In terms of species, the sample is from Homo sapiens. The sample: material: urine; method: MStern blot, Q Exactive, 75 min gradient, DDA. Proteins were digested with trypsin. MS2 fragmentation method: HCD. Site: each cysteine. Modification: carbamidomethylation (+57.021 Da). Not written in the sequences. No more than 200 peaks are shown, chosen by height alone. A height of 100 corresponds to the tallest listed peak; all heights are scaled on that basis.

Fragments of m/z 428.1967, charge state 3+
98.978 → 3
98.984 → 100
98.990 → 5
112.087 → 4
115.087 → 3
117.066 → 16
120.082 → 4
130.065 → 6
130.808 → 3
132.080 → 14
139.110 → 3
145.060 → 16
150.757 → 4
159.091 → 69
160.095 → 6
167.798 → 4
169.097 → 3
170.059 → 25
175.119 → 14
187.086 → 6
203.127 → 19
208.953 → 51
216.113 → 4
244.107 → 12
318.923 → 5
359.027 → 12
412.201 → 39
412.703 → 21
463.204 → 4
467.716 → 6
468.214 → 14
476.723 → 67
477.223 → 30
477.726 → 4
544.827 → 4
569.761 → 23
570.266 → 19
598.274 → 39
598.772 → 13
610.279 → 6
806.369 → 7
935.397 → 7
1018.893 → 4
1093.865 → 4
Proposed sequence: SGWEGRFCQR (confidence 99%)
Modifications: only the fixed ones; Molecular formula: C54H79N19O16S; Calculated mass: 1281.5673 Da; Mass error: +0.8 ppm; Explained intensity: 60%; Cleavages seen: 7 of 9; Species: Homo sapiens
Peaks accounted for: 112.09 [immonium R-NH3]; 117.07 [a2]; 120.08 [immonium F]; 145.06 [b2]; 159.09 [immonium W]; 160.10 [immonium W iso1]; 175.12 [y1]; 216.11 [int. GW-CO]; 244.11 [int. GW]; 412.20 [y6++]; 412.70 [y6++ iso1]; 463.20 [y3]; 467.72 [y7-H2O++]; 468.21 [y7-NH3++]; 476.72 [y7++]; 477.22 [y7++ iso1]; 477.73 [y7++ iso2]; 569.76 [y8++]; 570.27 [y8++ iso1]; 598.27 [y9++]; 598.77 [y9++ iso1]; 610.28 [y4]; 806.37 [y6-NH3]